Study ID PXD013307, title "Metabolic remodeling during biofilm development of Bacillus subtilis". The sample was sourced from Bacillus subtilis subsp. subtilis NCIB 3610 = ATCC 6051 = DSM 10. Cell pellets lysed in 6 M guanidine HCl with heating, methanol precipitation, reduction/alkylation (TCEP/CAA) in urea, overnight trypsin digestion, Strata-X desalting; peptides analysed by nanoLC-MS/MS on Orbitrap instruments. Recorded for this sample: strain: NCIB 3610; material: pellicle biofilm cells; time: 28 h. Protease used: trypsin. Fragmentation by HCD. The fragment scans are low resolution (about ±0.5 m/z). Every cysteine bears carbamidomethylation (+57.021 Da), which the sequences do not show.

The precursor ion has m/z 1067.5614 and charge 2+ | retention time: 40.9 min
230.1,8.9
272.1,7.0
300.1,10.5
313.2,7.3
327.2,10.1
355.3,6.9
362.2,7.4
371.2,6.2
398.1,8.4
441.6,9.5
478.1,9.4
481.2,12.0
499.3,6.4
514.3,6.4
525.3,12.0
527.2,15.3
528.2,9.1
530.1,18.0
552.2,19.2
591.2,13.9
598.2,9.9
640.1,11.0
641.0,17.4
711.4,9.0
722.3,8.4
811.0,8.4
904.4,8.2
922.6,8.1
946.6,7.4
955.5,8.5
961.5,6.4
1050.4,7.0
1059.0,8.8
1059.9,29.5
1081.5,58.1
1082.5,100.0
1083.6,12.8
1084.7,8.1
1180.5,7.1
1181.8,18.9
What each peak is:
a4 313.2
b6-18 481.2
b6 499.3
y4 530.1
b7-18 552.2
b8 641.0
y9 1081.5
y10 1180.5
Likeliest peptide: AATPTGAAEIAVPHTTDLIER
Posterior probability: 0.90
Precursor mass error: +0.8 ppm | Intensity explained: 26% | Bond coverage: 5 of 20 | Organism: Bacillus subtilis | Precursor neutral mass: 2133.108 Da